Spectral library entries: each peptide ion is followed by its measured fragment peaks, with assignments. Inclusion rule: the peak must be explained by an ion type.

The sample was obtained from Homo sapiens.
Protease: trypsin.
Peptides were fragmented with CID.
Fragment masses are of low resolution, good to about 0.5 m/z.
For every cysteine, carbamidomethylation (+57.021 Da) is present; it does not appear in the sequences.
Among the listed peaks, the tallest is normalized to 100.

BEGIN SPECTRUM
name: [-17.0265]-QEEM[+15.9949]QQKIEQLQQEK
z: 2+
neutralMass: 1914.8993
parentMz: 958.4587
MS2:
mz[517.32]=31.4 (b4)
mz[773.46]=11.6 (y6)
mz[883.58]=9.8 (b7-H2O)
mz[884.44]=41.9 (b7-NH3 or y7-H2O)
mz[997.45]=45.3 (b8-NH3)
mz[1015.49]=100.0 (y8)
mz[1016.49]=53.3 (y8 M+1)
mz[1612.78]=9.0 (a13)
END SPECTRUM
Confidence: very likely, 95%